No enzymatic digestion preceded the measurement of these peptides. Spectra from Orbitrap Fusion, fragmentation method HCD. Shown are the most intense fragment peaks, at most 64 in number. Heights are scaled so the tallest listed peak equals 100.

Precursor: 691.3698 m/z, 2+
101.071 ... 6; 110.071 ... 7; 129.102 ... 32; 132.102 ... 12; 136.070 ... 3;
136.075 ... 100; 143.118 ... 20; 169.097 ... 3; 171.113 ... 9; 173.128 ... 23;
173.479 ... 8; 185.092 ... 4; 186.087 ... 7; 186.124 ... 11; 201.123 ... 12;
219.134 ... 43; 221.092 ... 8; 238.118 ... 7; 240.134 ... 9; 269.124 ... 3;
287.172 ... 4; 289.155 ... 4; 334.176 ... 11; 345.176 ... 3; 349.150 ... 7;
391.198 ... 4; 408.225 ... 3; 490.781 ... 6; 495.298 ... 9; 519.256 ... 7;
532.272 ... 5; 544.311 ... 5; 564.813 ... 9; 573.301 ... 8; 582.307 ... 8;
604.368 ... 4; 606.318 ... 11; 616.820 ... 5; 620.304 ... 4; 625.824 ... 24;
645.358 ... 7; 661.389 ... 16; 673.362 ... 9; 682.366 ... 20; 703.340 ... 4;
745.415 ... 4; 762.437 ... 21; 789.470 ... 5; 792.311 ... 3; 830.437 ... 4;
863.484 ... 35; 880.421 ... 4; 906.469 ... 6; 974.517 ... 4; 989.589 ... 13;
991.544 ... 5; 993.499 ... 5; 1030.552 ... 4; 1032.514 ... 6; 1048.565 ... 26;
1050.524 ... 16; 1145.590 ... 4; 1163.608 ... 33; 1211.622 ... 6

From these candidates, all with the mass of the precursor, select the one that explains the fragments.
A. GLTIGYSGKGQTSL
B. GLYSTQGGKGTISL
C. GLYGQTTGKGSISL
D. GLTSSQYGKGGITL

Choose C, GLYGQTTGKGSISL. b and y ions matched in the spectrum: 8 for A, 11 for B, 20 for C and 5 for D.

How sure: very high
Marked peaks: 101.071 immonium Q, 132.102 y1, 136.075 immonium Y, 143.118 a2, 171.113 b2, 186.087 GQ internal, 186.124 GK internal, 201.123 y2-H2O, 219.134 y2, 221.092 YG internal, 287.172 TGK internal, 334.176 b3, 345.176 GSIS internal, 349.150 YGQ internal, 391.198 b4, 519.256 b5, 573.301 b12-H2O++, 582.307 b12++, 604.368 y6, 606.318 y12++, 616.820 b13-H2O++, 620.304 b6, 625.824 b13++, 661.389 y7, 682.366 prec-H2O++, 703.340 b7-H2O, 745.415 y8-NH3, 762.437 y8, 863.484 y9, 906.469 b9, 974.517 y10-NH3, 991.544 y10, 1030.552 y11-H2O, 1032.514 b11-H2O, 1048.565 y11, 1050.524 b11, 1145.590 b12-H2O, 1163.608 b12, 1211.622 y12